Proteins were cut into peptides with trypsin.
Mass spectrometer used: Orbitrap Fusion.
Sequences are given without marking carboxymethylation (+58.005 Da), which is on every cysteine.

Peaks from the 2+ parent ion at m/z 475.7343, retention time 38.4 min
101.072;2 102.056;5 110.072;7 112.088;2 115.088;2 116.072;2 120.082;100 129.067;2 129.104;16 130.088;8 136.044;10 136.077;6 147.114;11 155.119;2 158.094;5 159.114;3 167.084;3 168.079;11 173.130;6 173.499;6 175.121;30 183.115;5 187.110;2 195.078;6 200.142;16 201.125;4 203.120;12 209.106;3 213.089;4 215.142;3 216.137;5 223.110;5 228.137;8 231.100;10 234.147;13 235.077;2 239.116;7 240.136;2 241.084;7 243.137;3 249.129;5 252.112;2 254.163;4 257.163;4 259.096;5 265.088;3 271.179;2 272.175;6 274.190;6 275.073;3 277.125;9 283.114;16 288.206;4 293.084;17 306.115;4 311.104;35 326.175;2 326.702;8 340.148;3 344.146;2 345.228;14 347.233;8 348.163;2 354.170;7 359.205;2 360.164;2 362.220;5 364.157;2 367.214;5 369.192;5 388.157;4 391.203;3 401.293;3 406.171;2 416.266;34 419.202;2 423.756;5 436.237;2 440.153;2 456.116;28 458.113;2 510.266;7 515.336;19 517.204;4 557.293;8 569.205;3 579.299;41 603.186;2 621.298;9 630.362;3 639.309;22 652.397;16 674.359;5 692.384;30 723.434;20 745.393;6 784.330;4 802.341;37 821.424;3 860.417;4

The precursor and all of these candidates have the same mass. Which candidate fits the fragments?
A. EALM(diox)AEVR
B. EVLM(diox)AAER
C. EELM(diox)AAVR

EELM(diox)AAVR, option C. Counting the matched b and y ions gives 3 for A, 2 for B and 8 for C.

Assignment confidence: fairly high, 90%
What each peak is: 579.299: y5 | 416.266: y4 | 692.384: y6 | 175.121: y1 | 345.228: y3 | 231.100: a2 | 354.170: b3-H2O | 241.084: b2-H2O | 274.190: y2 | 158.094: y1-NH3 | 259.096: b2 | 102.056: a1 | 306.115: int(M(diox)AA) | 517.204: b4-H2O | 257.163: y2-NH3 | 388.157: int(ELM(diox)-H2O) | 821.424: y7 | 348.163: int(LM(diox)A) | 406.171: int(ELM(diox)) | 112.088: immonium R-NH3 | 419.202: int(LM(diox)AA)